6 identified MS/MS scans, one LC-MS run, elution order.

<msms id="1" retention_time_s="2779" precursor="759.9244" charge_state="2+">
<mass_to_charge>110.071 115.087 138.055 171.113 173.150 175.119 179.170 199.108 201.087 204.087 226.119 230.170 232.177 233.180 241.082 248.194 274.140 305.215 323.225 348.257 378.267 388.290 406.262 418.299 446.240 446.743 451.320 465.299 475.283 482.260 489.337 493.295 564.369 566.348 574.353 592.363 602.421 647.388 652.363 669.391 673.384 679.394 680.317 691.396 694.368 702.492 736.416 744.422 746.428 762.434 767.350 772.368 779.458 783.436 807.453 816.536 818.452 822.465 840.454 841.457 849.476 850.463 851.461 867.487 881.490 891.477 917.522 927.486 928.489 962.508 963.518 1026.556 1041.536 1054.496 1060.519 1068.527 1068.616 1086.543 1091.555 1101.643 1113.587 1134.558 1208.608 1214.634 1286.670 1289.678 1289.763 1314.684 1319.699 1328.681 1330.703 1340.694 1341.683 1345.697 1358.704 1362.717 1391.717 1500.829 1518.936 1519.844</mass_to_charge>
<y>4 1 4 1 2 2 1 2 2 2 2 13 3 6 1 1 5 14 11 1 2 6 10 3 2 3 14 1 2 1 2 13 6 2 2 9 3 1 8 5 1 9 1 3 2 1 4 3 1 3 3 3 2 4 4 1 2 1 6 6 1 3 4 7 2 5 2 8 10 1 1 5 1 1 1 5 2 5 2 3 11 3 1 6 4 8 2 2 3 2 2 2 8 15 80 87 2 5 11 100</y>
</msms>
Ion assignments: 305.215 (intact tag), 378.267 (a(1)), 406.262 (b(1)), 451.320 (y(1)), 465.299 (a(2)), 475.283 (b(2)-H2O), 493.295 (b(2)), 564.369 (a(3)), 574.353 (b(3)-H2O), 592.363 (b(3)), 652.363 (y(2)-NH3), 669.391 (y(2)), 679.394 (b(4)), 736.416 (b(5)), 783.436 (y(3)), 822.465 (a(6)), 840.454 (y(4)), 841.457 (y(4) isotope), 850.463 (b(6)), 927.486 (y(5)), 1026.556 (y(6)), 1068.527 (b(7)), 1113.587 (y(7))
Candidate: [TMTpro]-TSVSGNW[Dioxidation]K[TMTpro], probability 90%
Modifications: a TMTpro tag on the N-terminus, dioxidation on W7 and a TMTpro tag on K8
Calculated mass: 1517.8335 Da
Matched intensity: 22%
Protein: Synapsin-1 (Syn1, P09951)
Stretches of unproven order: none

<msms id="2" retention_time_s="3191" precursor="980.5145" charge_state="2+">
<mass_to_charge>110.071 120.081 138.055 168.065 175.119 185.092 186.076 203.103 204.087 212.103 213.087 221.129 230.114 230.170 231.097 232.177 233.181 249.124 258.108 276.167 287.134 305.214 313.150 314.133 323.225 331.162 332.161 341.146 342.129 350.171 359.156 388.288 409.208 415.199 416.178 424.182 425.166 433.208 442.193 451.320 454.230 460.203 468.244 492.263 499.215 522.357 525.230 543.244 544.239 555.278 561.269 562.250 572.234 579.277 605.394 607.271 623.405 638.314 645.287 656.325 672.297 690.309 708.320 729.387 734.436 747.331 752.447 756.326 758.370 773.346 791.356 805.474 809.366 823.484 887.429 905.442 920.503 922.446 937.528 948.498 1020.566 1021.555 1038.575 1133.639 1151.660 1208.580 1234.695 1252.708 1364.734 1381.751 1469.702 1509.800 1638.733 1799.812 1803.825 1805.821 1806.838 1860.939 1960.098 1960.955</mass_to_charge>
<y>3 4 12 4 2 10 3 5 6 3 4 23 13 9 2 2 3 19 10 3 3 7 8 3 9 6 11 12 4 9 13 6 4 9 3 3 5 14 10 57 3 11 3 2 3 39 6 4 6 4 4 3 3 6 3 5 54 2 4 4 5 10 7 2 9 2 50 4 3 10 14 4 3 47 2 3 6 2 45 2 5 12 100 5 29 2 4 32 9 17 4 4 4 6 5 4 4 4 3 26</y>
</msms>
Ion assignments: 120.081 (imm F), 185.092 (internal TT-H2O), 203.103 (internal TT), 212.103 (internal TQ-H2O), 213.087 (internal ET-H2O), 221.129 (a(2)), 230.114 (internal TQ), 231.097 (internal ET), 249.124 (b(2)), 258.108 (internal QE), 287.134 (internal TNA), 305.214 (intact tag), 313.150 (internal TTQ-H2O), 331.162 (internal TTQ), 332.161 (b(3)-H2O), 341.146 (internal TQE-H2O), 350.171 (b(3)), 359.156 (internal TQE), 416.178 (internal TNAE), 433.208 (b(4)-H2O), 451.320 (y(1)), 460.203 (internal TTQE), 522.357 (y(2)), 561.269 (b(5)-H2O), 562.250 (b(5)-NH3), 579.277 (b(5)), 605.394 (y(3)-H2O), 623.405 (y(3)), 690.309 (b(6)-H2O), 708.320 (b(6)), 734.436 (y(4)-H2O), 752.447 (y(4)), 791.356 (b(7)-H2O), 805.474 (y(5)-H2O), 809.366 (b(7)), 823.484 (y(5)), 920.503 (y(6)-NH3), 922.446 (b(8)), 937.528 (y(6)), 1020.566 (y(7)-H2O), 1021.555 (y(7)-NH3), 1038.575 (y(7)), 1133.639 (y(8)-H2O), 1151.660 (y(8)), 1208.580 (b(11)), 1234.695 (y(9)-H2O), 1252.708 (y(9)), 1364.734 (y(10)-NH3), 1381.751 (y(10)), 1509.800 (y(11))
Candidate: TFTTQETITNAETAK[TMTpro], probability 99%
Modifications: a TMTpro tag on K15
Calculated mass: 1959.0121 Da
Matched intensity: 76%
Protein: Glucose-6-phosphate isomerase (Gpi, Q6P6V0)
Stretches of unproven order: T1-F2

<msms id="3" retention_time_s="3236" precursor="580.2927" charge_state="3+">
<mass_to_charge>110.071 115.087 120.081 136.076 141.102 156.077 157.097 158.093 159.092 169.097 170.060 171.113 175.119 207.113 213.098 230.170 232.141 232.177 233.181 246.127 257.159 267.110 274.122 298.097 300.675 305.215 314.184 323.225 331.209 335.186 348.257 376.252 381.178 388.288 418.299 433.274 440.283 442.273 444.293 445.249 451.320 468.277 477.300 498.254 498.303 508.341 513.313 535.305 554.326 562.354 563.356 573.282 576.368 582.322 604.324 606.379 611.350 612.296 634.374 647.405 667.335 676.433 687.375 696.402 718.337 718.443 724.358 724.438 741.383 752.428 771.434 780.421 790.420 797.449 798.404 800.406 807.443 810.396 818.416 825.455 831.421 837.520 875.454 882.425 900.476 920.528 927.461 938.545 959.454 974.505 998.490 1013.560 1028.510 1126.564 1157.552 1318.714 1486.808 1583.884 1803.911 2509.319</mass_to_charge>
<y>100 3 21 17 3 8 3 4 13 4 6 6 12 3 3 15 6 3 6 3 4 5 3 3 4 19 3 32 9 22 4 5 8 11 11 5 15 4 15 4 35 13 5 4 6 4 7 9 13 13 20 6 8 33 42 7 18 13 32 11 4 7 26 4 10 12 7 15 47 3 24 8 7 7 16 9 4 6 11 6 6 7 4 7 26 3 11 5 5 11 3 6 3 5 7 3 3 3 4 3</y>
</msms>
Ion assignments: 110.071 (imm H), 136.076 (imm Y), 158.093 (y(1)-NH3), 159.092 (imm W), 175.119 (y(1)), 232.141 (y(2)), 305.215 (intact tag), 314.184 (y(3)-NH3), 331.209 (y(3)), 440.283 (a(1)), 444.293 (y(4)), 468.277 (b(1)), 554.326 (a(2)), 582.322 (b(2)), 604.324 (y(5)), 724.358 (y(6)-NH3), 741.383 (y(6)), 752.428 (a(4)), 780.421 (b(4)), 959.454 (y(7)), 998.490 (b(5)), 1157.552 (y(9))
Candidate: [TMTpro]-YNPTW[Dioxidation]HC[Carbamidomethyl]IVGR, probability 90%
Modifications: a TMTpro tag on the N-terminus, dioxidation on W5 and carbamidomethylation on C7
Calculated mass: 1737.8582 Da
Matched intensity: 36%
Stretches of unproven order: P3-T4

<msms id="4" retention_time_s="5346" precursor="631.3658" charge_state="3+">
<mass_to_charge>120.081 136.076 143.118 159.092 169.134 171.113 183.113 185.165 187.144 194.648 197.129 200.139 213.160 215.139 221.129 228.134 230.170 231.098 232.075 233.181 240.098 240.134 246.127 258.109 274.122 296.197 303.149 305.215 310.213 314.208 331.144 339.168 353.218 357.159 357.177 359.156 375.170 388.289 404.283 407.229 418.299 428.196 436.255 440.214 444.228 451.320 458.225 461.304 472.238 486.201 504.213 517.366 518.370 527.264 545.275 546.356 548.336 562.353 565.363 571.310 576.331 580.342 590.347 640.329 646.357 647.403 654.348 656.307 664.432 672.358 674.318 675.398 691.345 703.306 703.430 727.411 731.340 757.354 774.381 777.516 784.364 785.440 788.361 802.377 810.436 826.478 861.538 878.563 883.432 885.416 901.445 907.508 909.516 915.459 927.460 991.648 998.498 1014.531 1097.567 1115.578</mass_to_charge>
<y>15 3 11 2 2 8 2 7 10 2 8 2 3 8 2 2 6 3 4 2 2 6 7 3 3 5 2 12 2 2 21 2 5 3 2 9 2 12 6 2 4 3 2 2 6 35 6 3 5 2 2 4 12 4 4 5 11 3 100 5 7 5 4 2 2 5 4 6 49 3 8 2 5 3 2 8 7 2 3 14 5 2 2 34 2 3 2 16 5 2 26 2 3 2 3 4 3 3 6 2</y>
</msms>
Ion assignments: 143.118 (a(2)), 171.113 (b(2)), 185.165 (internal VL-CO), 187.144 (internal IT-CO), 197.129 (internal IT-H2O), 200.139 (internal QV-CO), 213.160 (internal VL), 215.139 (internal IT), 228.134 (internal QV), 231.098 (internal TE), 232.075 (internal AC[Carbamidomethyl]), 240.098 (internal EQ-H2O), 246.127 (internal C[Carbamidomethyl]I-CO), 258.109 (internal EQ), 274.122 (internal C[Carbamidomethyl]I), 296.197 (internal VLT-H2O), 303.149 (a(3)), 305.215 (intact tag), 314.208 (internal VLT), 331.144 (b(3)), 339.168 (internal EQV-H2O), 357.159 (internal C[Carbamidomethyl]IT-H2O), 357.177 (internal EQV), 359.156 (internal TEQ), 375.170 (internal C[Carbamidomethyl]IT), 444.228 (b(4)), 451.320 (y(1)), 458.225 (internal TEQV), 472.238 (internal ITEQ), 504.213 (internal C[Carbamidomethyl]ITE), 527.264 (b(5)-H2O), 545.275 (b(5)), 548.336 (y(2)-NH3), 565.363 (y(2)), 647.403 (y(3)-NH3), 656.307 (b(6)-H2O), 664.432 (y(3)), 674.318 (b(6)), 774.381 (a(7)), 777.516 (y(4)), 784.364 (b(7)-H2O), 802.377 (b(7)), 861.538 (y(5)-NH3), 878.563 (y(5)), 883.432 (b(8)-H2O), 901.445 (b(8)), 991.648 (y(6)), 1014.531 (b(9)), 1097.567 (b(10)-H2O), 1115.578 (b(10))
Candidate: VAC[Carbamidomethyl]ITEQVLTLVNK[TMTpro], probability 99%
Modifications: carbamidomethylation on C3 and a TMTpro tag on K14
Calculated mass: 1891.0773 Da
Matched intensity: 72%
Protein: Dolichyl-diphosphooligosaccharide--protein glycosyltransferase subunit 1 (Rpn1, P07153)
Stretches of unproven order: V1-A2

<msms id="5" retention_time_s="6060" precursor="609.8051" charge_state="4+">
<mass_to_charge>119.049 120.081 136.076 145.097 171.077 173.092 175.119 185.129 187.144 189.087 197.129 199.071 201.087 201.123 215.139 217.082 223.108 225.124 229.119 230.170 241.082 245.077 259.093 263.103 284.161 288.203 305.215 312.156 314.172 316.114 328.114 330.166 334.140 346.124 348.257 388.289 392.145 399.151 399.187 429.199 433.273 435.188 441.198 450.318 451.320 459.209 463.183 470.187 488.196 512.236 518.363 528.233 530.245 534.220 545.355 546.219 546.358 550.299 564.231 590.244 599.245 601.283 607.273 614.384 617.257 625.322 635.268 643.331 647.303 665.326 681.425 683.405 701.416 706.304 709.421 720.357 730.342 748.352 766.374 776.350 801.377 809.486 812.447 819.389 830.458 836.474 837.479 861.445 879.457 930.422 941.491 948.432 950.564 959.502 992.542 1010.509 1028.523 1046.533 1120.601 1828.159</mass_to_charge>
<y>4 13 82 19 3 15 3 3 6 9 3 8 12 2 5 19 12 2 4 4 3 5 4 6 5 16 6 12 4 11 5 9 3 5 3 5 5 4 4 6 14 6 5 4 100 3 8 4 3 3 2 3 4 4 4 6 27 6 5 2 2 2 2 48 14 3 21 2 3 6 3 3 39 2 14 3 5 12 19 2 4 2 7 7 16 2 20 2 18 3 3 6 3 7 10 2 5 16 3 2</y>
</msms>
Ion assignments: 120.081 (imm F), 136.076 (imm Y), 145.097 (a(2)), 173.092 (b(2)), 185.129 (internal AI), 187.144 (internal TL-CO), 189.087 (internal DT-CO), 197.129 (internal TL-H2O), 199.071 (internal DT-H2O), 201.087 (internal EA), 201.123 (internal LS), 215.139 (internal TL), 217.082 (internal DT), 229.119 (internal LD), 241.082 (internal EE-H2O), 245.077 (internal DE), 259.093 (internal EE), 263.103 (internal FD), 305.215 (intact tag), 312.156 (internal LDT-H2O), 314.172 (internal EAI), 316.114 (internal DEA), 328.114 (internal SEE-H2O), 330.166 (internal LDT), 334.140 (internal AFD), 346.124 (internal SEE), 392.145 (internal FDE), 429.199 (internal DEAI), 435.188 (b(4)), 451.320 (y(1)), 459.209 (internal ELDT), 463.183 (internal AFDE), 546.219 (b(5)-H2O), 564.231 (b(5)), 607.273 (a(6)), 614.384 (y(2)), 617.257 (b(6)-H2O), 635.268 (b(6)), 683.405 (y(3)-H2O), 701.416 (y(3)), 720.357 (a(7)), 730.342 (b(7)-H2O), 748.352 (b(7)), 801.377 (b(8)-H2O), 812.447 (y(4)-H2O), 819.389 (b(8)), 830.458 (y(4)), 930.422 (b(9)-H2O), 941.491 (y(5)-H2O), 948.432 (b(9)), 959.502 (y(5)), 1028.523 (y(6)-H2O), 1046.533 (y(6))
Candidate: TAFDEAIAELDTLSEESYK[TMTpro], probability 99%
Modifications: a TMTpro tag on K19
Calculated mass: 2435.1916 Da
Matched intensity: 70%
Protein: 14-3-3 protein zeta/delta (Ywhaz, P63102)
Stretches of unproven order: T1-A2, F3-D4, L10-L13

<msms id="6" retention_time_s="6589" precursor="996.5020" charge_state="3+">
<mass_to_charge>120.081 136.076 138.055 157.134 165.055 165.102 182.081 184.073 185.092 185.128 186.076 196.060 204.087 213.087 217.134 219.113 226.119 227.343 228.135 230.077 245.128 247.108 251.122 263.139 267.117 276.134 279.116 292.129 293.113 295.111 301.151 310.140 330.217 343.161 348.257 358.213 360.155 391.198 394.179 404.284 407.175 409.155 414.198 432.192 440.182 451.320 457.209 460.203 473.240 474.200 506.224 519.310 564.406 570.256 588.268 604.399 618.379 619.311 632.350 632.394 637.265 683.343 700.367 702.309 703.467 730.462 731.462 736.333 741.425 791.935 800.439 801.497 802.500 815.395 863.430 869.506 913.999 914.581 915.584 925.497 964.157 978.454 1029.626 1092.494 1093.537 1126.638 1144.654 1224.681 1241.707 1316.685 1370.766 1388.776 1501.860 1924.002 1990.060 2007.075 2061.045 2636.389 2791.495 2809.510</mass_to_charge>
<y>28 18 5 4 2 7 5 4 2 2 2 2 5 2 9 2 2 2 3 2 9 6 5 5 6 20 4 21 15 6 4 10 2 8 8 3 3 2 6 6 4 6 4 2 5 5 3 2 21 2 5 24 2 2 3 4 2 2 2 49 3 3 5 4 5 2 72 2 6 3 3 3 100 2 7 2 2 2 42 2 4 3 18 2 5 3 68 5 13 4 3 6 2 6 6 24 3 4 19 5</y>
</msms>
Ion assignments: 120.081 (imm F), 136.076 (imm Y), 157.134 (internal AI-CO), 182.081 (y(1)), 185.092 (internal DP-CO), 185.128 (internal AI), 213.087 (internal DP), 217.134 (internal PF-CO), 228.135 (internal IN), 230.077 (internal ND), 245.128 (internal PF), 251.122 (internal MF-CO), 263.139 (internal VY), 267.117 (internal YM-CO), 276.134 (internal FQ), 279.116 (internal MF), 292.129 (y(2)-H2O), 293.113 (y(2)-NH3), 295.111 (internal YM), 310.140 (y(2)), 343.161 (internal IND), 358.213 (internal PFI), 360.155 (internal DPF), 391.198 (internal LNY), 394.179 (internal YMV), 404.284 (b(1)), 407.175 (internal MFQ), 409.155 (internal NYM), 414.198 (internal AIND), 440.182 (y(3)-NH3), 457.209 (y(3)), 473.240 (internal DPFI), 474.200 (internal NDPF), 506.224 (internal DLNY), 519.310 (b(2)), 604.399 (a(3)), 632.394 (b(3)), 700.367 (internal PFIDLN), 703.467 (a(4)), 731.462 (b(4)), 802.500 (b(5)), 915.584 (b(6)), 1029.626 (b(7)), 1126.638 (b(8)-H2O), 1144.654 (b(8)), 1224.681 (b(9)-NH3), 1241.707 (b(9)), 1370.766 (b(10)-H2O), 1388.776 (b(10)), 1501.860 (b(11)), 1990.060 (b(15)-NH3), 2007.075 (b(15))
Candidate: [TMTpro]-VDIVAINDPFIDLNYMVYMFQY, probability 99%
Modifications: a TMTpro tag on the N-terminus
Calculated mass: 2986.4821 Da
Matched intensity: 80%
Stretches of unproven order: D12-Y15, M16-M19

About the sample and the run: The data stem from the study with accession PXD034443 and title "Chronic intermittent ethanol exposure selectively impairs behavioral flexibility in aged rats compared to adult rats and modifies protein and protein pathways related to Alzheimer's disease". Taxon: Rattus norvegicus. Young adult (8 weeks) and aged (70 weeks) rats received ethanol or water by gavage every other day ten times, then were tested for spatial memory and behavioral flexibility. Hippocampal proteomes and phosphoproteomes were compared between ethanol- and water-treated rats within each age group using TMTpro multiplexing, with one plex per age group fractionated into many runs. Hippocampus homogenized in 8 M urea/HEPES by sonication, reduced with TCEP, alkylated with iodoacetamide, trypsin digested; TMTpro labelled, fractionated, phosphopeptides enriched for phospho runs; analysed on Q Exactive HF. Sample details: material: hippocampus; time: young adult (8 weeks old at start); tmt mix: ethanol gavage and water gavage rats; fraction: 11. The digestion used trypsin. Note that the instrument was Q Exactive HF.